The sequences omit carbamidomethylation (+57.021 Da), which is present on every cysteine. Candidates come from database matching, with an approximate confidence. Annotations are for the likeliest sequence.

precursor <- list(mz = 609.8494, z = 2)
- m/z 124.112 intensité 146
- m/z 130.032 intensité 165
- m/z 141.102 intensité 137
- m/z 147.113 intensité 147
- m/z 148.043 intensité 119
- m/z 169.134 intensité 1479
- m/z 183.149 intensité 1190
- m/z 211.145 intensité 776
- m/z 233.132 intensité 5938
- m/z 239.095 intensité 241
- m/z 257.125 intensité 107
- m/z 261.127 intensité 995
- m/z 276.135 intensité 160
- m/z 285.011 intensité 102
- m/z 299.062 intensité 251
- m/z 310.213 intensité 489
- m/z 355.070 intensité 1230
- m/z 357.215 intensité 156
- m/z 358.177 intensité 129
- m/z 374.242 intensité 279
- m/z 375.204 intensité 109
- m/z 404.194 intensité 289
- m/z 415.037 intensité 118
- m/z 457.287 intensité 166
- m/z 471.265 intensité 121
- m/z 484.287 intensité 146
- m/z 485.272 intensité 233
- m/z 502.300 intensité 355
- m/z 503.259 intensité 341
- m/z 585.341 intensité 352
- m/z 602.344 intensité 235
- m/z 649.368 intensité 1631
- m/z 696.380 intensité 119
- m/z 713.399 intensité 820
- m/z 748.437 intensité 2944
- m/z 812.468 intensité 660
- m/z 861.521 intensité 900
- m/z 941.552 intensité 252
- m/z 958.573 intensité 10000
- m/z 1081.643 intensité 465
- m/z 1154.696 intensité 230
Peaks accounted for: 147.113 y1 +K; 374.242 y3 +QV; 502.300 y4 +Q; 649.368 y5 +F; 748.437 y6 +V; 861.521 y7 +I; 958.573 y8 +P; 261.127 b2 +M(ox)L; 358.177 b3 +P; 471.265 b4 +I; 357.215 y3-NH3; 484.287 y4-H2O; 485.272 y4-NH3; 941.552 y8-NH3; 233.132 a2; 183.149 internal LP-CO; 211.145 internal LP; 257.125 internal QQ; 276.135 internal FQ; 310.213 internal PIV; 375.204 internal VFQ; 404.194 internal FQQ; 503.259 internal VFQQ; 585.341 internal PIVFQ; 713.399 internal PIVFQQ
Proposed sequence: M(ox)LPIVFQQVK (0.99)
Modified residues: oxidation on M1
Elemental formula: C57H95N13O14S
Monoisotopic mass: 1217.6842 Da
Precursor error: +0.0 ppm
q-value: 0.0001
Protein's organism: Trichoplusia ni
Neutral mass: 1217.684 Da

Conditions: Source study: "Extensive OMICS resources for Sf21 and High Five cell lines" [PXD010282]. Species in the dataset: Spodoptera frugiperda and Trichoplusia ni. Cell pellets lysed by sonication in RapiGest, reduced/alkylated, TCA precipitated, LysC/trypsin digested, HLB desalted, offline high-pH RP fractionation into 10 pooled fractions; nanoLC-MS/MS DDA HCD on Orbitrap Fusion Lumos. The protease here was trypsin. The software merged each recognised isotope cluster into one peak at charge 1.